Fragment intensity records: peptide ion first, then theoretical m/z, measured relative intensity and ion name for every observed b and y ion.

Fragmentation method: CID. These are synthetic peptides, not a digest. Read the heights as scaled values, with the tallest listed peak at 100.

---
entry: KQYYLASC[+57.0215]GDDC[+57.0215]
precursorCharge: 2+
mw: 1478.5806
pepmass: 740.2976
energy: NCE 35
peak_list:
  767.409: 100  # b6
  713.187: 99  # y6
  696.372: 78  # b5
  784.224: 67  # y7
  897.308: 39  # y8
  626.154: 38  # y5
  854.441: 35  # b7
  583.287: 32  # b4
  1014.471: 24  # b8
  1301.547: 22  # b11
  1060.371: 21  # y9
  1186.520: 13  # b10
  420.224: 11  # b3
  466.124: 11  # y4
  294.075: 8  # y2
  651.277: 7  # b11++
  1223.434: 7  # y10
  1071.493: 5  # b9
  409.102: 3  # y3
  593.763: 3  # b10++
  257.161: 2  # b2
  536.250: 2  # b9++

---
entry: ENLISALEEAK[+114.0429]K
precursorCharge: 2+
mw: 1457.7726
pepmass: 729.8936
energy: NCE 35
peak_list:
  989.526: 100  # y8
  831.457: 35  # y6
  902.494: 29  # y7
  718.373: 27  # y5
  589.330: 21  # y4
  1102.610: 21  # y9
  357.177: 19  # b3
  460.288: 12  # y3
  608.351: 9  # y10++
  1312.674: 9  # b11
  389.251: 8  # y2
  470.261: 8  # b4
  244.093: 7  # b2
  628.330: 5  # b6
  870.457: 4  # b8
  1215.694: 4  # y10
  551.809: 3  # y9++
  999.499: 3  # b9
  1070.536: 3  # b10
  557.293: 2  # b5
  665.372: 2  # y11++
  741.414: 2  # b7
  495.267: 1  # y8++

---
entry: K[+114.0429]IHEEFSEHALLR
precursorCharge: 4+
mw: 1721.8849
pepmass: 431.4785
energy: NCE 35
peak_list:
  417.863: 100  # b9+++
  456.562: 6  # y11+++
  472.324: 4  # y4
  486.767: 4  # y8++
  615.809: 4  # y10++
  401.287: 3  # y3
  413.233: 3  # y7++
  494.256: 3  # y12+++
  305.195: 2  # y5++
  441.542: 2  # b10+++
  551.288: 1  # y9++
  557.762: 1  # b8++
  684.339: 1  # y11++

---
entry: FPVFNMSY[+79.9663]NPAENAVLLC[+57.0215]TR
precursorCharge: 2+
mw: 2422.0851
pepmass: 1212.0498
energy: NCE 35
peak_list:
  662.365: 100  # y5
  1243.646: 100  # y11
  1180.453: 93  # b9
  1357.689: 70  # y12
  549.281: 58  # y4
  436.197: 42  # y3
  761.434: 41  # y6
  946.514: 39  # y8
  1761.734: 32  # b15
  1075.556: 30  # y9
  1066.410: 29  # b8
  832.471: 25  # y7
  1687.751: 22  # y14
  1987.902: 22  # b17
  1600.719: 19  # y13
  1477.586: 17  # b12
  1818.791: 17  # y15
  1138.516: 16  # y19++
  1932.834: 15  # y16
  736.349: 14  # b6
  1662.666: 14  # b14
  1874.818: 14  # b16
  1146.594: 13  # y10
  605.308: 10  # b5
  1348.543: 10  # b11
  1277.506: 7  # b10
  823.381: 6  # b7
  909.899: 6  # y15++
  1089.989: 6  # y18++
  573.800: 5  # y10++
  1591.629: 5  # b13
  344.197: 2  # b3
  491.265: 2  # b4
  800.863: 2  # y13++
  844.379: 2  # y14++
  966.921: 2  # y16++
  622.327: 1  # y11++

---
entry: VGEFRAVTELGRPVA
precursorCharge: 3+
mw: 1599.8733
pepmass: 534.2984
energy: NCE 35
peak_list:
  499.299: 100  # y5
  495.256: 60  # b9++
  551.798: 38  # b10++
  658.378: 35  # y12++
  612.383: 31  # y6
  751.410: 29  # y14++
  421.740: 24  # y8++
  756.420: 22  # b14++
  759.415: 18  # b7
  842.473: 15  # y8
  722.899: 12  # y13++
  989.505: 12  # b9
  741.425: 11  # y7
  430.735: 10  # b8++
  380.211: 8  # b7++
  286.176: 6  # y3
  580.309: 6  # b11++
  660.346: 6  # b6
  860.462: 6  # b8
  306.695: 5  # y6++
  371.216: 5  # y7++
  442.277: 5  # y4
  471.274: 5  # y9++
  584.844: 3  # y11++
  250.153: 2  # y5++
  330.677: 2  # b6++
  433.208: 2  # b4
  506.793: 2  # y10++
  589.309: 2  # b5
  706.886: 1  # b13++